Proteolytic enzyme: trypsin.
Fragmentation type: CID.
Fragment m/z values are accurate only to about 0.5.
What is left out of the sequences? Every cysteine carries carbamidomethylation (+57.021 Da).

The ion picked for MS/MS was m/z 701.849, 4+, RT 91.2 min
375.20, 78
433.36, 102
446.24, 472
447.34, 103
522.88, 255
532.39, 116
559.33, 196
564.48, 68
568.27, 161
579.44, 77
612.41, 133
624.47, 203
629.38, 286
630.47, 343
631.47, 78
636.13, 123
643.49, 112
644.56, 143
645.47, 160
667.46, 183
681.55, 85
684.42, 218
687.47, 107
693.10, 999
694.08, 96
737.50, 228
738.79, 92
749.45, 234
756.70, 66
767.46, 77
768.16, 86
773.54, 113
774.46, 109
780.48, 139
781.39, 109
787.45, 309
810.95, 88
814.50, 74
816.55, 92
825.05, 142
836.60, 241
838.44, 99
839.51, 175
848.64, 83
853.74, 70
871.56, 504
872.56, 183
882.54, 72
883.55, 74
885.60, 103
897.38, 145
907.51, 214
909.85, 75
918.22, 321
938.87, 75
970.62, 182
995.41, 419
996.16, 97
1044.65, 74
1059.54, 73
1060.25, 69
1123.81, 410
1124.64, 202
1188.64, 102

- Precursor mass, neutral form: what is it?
  2803.367 Da, where the mass equals 4 times (m/z − 1.00728).

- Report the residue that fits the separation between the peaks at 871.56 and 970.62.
  The gap is 99.06, which matches valine (V), residue mass 99.07.

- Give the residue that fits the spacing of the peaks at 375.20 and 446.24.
  Gap of 71.04 observed, consistent with residue mass 71.04 for alanine (A).

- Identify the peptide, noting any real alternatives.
  VFTHDSIAVGEDGPTHEPVEQLASLR
Assignment confidence: almost certain, 99%

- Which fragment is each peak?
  [(871.56, "b8"), (446.24, "y4"), (995.41, "b19++"), (1123.81, "b21++"), (918.22, "y17++"), (787.45, "b22+++"), (559.33, "y5"), (872.56, "b8 iso1"), (970.62, "b9"), (645.47, "y18+++"), (825.05, "y15++"), (687.47, "y6"), (447.34, "y4 iso1"), (738.79, "y13++"), (816.55, "y7"), (810.95, "b23+++"), (375.20, "y3"), (767.46, "y14++")]

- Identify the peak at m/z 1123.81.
  m/z: 1123.81 | Ion: b21++ | Description: the first 21 residues (VFTHDSIAVGEDGPTHEPVEQ), charge 2+

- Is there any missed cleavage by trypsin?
  Zero.

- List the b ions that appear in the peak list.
  b8, b9, b19, b21, b22 and b23.